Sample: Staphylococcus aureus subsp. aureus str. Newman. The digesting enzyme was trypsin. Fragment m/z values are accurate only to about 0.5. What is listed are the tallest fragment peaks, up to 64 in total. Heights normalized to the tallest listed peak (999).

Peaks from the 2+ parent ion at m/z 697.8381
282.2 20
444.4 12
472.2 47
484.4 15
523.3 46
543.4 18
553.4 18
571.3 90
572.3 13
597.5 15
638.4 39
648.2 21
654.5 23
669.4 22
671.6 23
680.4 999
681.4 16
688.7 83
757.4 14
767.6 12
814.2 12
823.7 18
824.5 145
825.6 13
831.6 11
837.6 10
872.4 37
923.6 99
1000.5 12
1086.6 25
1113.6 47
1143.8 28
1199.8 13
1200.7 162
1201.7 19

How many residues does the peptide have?
Residue count: 13.

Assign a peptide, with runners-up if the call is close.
{"GHGGYVGEDQIPR[Label:13C(6)15N(4)]": 0.99}

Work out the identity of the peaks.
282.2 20 y2
444.4 12 n/a
472.2 47 b5
484.4 15 n/a
523.3 46 y4
543.4 18 n/a
553.4 18 n/a
571.3 90 b6
572.3 13 b6 13C
597.5 15 n/a
638.4 39 y5
648.2 21 n/a
654.5 23 n/a
669.4 22 y12++
671.6 23 n/a
680.4 999 n/a
681.4 16 n/a
688.7 83 precursor-H2O++
757.4 14 b8
767.6 12 n/a
814.2 12 n/a
823.7 18 n/a
824.5 145 y7
825.6 13 y7 13C
831.6 11 n/a
837.6 10 n/a
872.4 37 b9
923.6 99 y8
1000.5 12 b10
1086.6 25 y9
1113.6 47 b11
1143.8 28 y10
1199.8 13 n/a
1200.7 162 y11
1201.7 19 y11 13C

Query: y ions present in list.
y2, y4, y5, y7, y8, y9, y10, y11 and y12.

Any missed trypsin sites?
No missed sites.